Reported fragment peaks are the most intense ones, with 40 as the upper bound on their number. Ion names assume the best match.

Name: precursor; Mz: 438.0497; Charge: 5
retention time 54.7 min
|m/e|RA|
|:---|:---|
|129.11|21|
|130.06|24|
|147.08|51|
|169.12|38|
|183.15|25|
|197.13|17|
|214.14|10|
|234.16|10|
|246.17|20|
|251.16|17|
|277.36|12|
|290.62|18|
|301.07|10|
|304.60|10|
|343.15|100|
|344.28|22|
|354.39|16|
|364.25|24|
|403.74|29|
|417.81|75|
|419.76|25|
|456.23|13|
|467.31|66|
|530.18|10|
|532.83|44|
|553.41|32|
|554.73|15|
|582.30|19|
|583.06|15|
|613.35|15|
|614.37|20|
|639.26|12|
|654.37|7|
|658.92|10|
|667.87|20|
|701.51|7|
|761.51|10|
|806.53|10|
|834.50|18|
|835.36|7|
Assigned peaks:
- y1 +K, 147.08
- y2 +V, 246.17
- y3 +P, 343.15
- y4 +I, 456.23
- y5 +P, 553.41
- y5++, 277.36
- y6 +T, 654.37
- b3 +LLH, 364.25
- b7, 834.50
- b7++, 417.81
- b8++ +V, 467.31
- b9++ +M, 532.83
- b10++ +V, 582.30
- b11++ +N, 639.26
- y1-H2O, 129.11
- y1-NH3, 130.06
- b12-H2O++, 658.92
- b12++ or y13-H2O++, 667.87
- b7 isotope, 835.36
Top candidate: LLHYLGHVMVNGPTTPIPVK 99%
Modifications: none | Molecular formula: C102H164N26O25S | Monoisotopic mass: 2185.2082 Da | Bond coverage: 12 of 19 | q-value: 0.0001 | Measured neutral mass: 2185.212 Da | Stretches of unproven order: L1-H3, Y4-H7, G12-T14

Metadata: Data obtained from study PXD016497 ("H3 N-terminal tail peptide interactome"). Organism of origin: Xenopus laevis. Recorded for this sample: material: egg extract; extract: biotinylated H3.3 N-terminal tail peptide pull-down, streptavidin beads. The digesting enzyme was trypsin. Tandem mass spectra were obtained on Orbitrap Fusion by means of HCD fragmentation. Fragment masses are of low resolution, good to about 0.5 m/z.